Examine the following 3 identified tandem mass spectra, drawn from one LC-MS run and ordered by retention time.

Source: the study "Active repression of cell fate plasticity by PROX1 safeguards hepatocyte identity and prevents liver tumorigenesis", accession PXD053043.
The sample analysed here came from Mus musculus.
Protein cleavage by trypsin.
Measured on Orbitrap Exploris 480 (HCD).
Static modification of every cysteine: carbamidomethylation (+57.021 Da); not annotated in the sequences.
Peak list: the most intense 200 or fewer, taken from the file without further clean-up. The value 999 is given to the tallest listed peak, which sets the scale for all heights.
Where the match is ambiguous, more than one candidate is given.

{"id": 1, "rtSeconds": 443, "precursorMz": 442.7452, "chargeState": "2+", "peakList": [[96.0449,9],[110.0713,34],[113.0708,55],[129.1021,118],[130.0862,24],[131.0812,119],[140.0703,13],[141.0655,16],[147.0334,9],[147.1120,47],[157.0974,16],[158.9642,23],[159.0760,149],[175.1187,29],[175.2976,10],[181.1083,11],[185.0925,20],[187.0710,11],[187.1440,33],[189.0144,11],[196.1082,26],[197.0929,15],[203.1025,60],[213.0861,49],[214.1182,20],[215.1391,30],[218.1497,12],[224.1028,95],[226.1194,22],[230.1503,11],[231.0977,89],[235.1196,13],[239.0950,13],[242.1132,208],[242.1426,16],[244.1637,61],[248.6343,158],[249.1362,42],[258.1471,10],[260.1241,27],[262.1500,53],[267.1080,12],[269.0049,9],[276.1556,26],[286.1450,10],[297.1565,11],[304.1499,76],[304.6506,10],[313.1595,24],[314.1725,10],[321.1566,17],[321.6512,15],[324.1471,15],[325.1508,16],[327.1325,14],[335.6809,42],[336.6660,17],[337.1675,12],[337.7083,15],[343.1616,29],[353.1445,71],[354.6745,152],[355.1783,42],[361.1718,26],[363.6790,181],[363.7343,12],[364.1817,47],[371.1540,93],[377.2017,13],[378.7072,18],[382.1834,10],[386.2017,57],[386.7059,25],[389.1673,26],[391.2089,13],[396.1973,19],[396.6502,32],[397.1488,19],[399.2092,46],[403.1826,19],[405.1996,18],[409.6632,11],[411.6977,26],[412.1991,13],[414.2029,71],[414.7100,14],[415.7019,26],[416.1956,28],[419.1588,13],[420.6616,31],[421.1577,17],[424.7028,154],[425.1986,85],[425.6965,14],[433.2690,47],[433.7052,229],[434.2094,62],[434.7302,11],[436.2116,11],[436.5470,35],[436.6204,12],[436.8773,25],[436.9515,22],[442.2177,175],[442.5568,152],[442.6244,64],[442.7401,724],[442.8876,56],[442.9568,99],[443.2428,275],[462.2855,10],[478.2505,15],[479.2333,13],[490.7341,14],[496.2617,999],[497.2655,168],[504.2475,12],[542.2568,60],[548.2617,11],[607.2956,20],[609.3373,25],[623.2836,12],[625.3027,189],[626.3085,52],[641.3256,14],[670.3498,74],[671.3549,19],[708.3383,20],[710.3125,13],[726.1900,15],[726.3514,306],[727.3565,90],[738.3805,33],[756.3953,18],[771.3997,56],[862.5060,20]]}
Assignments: y1 +K 147.1120; y2 +E 276.1556; y3 +E 405.1996; y4 +H 542.2568; y5 +K 670.3498; y5++ 335.6809; y6 +T 771.3997; y6++ 386.2017; b2 +LT 215.1391; b5 +KHE 609.3373; b6 +E 738.3805; y1-H2O 129.1021; y1-NH3 130.0862; y2-H2O 258.1471; y6-H2O++ 377.2017; b4-H2O 462.2855; a2 187.1440; immonium H 110.0713; y6++ isotope 386.7059; y5 isotope 671.3549
Hits:
1. LTKHEEK (0.90)
Chemical formula: C38H65N11O13
Precursor error: -0.5 ppm
Protein match: Large ribosomal subunit protein uL29 (Rpl35, Q6ZWV7)
Observed mass: 883.476 Da
Probable co-eluting peptide: GTTEPHSR (2+, m/z 442.71): b2 159.0760; y1 175.1187; b3 260.1241; y2 262.1500; b4 389.1673; y3 399.2092; y4 496.2617; y5 625.3027; b7 710.3125; y6 726.3514

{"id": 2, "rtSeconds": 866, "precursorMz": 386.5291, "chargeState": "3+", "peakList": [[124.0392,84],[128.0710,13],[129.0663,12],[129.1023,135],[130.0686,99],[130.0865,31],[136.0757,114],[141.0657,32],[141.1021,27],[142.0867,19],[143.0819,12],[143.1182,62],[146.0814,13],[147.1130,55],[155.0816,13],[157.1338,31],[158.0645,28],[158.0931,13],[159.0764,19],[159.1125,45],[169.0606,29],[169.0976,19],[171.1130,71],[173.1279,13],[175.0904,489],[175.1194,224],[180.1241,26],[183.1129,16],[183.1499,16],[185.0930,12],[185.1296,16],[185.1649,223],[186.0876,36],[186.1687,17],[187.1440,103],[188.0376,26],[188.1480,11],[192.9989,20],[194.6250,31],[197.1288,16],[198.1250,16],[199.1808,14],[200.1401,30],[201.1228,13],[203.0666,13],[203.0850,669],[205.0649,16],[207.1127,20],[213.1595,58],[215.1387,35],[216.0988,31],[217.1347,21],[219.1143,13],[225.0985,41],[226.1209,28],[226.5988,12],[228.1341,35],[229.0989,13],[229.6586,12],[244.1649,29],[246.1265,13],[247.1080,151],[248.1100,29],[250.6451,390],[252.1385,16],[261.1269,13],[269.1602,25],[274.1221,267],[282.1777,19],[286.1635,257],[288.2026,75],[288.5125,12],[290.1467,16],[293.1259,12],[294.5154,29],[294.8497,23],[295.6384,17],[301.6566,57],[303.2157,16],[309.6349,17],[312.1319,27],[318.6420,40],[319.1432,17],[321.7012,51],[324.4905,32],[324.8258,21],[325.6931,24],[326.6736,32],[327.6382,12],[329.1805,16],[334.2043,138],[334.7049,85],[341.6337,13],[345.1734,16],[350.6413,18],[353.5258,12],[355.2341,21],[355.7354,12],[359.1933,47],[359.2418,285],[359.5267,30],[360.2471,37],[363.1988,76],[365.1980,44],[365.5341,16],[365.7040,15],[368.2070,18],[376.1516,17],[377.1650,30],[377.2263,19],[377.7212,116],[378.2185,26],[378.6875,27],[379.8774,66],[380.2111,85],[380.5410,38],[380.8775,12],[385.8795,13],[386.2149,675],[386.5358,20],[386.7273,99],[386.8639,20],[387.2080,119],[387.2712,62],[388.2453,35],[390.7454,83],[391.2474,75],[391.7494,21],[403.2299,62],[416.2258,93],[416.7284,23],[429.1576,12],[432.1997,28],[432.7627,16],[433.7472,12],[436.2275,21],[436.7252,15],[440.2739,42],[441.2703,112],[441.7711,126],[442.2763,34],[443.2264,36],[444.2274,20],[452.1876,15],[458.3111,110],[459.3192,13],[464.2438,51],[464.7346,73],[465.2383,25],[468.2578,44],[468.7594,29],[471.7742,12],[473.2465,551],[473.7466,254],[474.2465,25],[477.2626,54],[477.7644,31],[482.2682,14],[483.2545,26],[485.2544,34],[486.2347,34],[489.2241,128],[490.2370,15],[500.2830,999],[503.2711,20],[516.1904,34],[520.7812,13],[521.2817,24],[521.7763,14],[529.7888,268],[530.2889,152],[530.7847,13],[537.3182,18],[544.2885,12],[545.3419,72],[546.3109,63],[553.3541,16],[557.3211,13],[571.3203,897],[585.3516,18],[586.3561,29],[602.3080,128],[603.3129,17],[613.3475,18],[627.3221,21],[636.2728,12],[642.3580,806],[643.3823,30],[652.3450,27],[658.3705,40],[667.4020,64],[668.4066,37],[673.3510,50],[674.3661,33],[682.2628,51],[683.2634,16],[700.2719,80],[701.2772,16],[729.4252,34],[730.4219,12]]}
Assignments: y1 +R 175.1194; y2 +L 288.2026; y3 +A 359.2418; y3++ 180.1241; y4 +V 458.3111; y4++ 229.6586; y5 +S 545.3419; y6++ +P 321.7012; y7 +S 729.4252; y8++ +H 433.7472; y9++ +S 477.2626; b2 +GM(ox) 205.0649; b4 +SH 429.1576; b5 +S 516.1904; b7 +PS 700.2719; b7++ 350.6413; y1-NH3 158.0931; y9-H2O++ 468.2578; b2-CH4SO 141.0657; b5-CH4SO 452.1876; b7-CH4SO 636.2728; b7-H2O 682.2628; b7-H2O++ 341.6337; parent-CH4SO+++ 365.1980; y3 isotope 360.2471; parent-CH4SO+++ isotope 365.5341; y9-H2O++ isotope 468.7594; y9++ isotope 477.7644; b7-H2O isotope 683.2634; b7 isotope 701.2772; y7 isotope 730.4219
Hits:
1. GM(ox)SHSPSVALR (0.90)
Chemical formula: C47H80N16O16S
Precursor error: -0.4 ppm
Protein match: Prospero homeobox protein 1 (Prox1, P48437)
Observed mass: 1156.565 Da

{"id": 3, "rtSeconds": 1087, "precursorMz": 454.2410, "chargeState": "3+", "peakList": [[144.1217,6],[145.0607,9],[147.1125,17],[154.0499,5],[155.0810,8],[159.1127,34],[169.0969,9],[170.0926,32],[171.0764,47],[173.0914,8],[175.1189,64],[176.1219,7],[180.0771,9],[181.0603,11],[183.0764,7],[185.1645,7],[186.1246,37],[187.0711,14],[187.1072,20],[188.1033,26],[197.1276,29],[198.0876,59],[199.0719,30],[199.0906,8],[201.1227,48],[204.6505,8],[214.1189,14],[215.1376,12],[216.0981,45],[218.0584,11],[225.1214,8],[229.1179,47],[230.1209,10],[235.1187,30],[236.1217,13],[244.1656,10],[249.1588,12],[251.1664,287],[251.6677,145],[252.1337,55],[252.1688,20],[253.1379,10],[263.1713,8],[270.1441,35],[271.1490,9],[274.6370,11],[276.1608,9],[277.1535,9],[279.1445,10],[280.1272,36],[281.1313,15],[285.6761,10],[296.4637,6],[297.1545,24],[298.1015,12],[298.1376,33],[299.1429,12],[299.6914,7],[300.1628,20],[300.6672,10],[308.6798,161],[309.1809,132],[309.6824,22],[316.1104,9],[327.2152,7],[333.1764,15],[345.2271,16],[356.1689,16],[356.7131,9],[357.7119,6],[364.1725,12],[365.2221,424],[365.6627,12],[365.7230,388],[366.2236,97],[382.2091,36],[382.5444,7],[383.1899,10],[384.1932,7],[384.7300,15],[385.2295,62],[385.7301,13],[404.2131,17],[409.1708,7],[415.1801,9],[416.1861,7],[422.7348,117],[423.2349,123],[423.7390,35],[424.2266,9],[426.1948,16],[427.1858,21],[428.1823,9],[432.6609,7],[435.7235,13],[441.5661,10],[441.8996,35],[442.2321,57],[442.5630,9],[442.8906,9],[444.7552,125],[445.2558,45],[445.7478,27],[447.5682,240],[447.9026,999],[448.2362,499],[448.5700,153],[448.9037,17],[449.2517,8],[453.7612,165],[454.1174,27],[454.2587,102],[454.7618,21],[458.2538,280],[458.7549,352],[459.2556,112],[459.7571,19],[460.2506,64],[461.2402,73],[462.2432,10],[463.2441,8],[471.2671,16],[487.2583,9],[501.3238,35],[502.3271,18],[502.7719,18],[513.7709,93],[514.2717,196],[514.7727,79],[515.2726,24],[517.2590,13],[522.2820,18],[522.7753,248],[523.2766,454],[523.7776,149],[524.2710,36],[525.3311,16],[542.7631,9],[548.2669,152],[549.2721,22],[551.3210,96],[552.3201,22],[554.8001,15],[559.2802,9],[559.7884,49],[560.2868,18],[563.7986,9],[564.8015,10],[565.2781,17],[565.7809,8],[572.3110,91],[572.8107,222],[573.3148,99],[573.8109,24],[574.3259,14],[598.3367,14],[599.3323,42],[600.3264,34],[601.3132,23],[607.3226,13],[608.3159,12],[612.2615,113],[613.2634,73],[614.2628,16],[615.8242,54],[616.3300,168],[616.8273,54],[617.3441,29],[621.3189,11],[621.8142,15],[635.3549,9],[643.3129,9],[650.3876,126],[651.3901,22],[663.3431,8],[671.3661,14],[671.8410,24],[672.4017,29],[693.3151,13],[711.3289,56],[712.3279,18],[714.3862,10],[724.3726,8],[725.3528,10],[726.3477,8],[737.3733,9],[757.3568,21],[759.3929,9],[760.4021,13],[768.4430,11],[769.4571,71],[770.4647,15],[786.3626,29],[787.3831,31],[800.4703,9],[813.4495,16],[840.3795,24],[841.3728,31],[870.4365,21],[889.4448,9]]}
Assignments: y1 +K 147.1125; y3 +GE 333.1764; y4 +A 404.2131; y6 +SG 548.2669; y6++ 274.6370; y7 +Y 711.3289; y7++ 356.1689; b5 551.3210; b5++ 276.1608; b6 +V 650.3876; b7 +Y 813.4495; y7-H2O 693.3151; y11-H2O++ 559.2802; b8-NH3++ 442.2321; y6 isotope 549.2721; b5 isotope 552.3201; b6 isotope 651.3901; y7 isotope 712.3279
Hits:
1. KPPIDVYSGAGEK (0.90)
Chemical formula: C61H97N15O20
Precursor error: -1.7 ppm
Protein match: Bile salt export pump (Abcb11, Q9QY30)
Observed mass: 1359.701 Da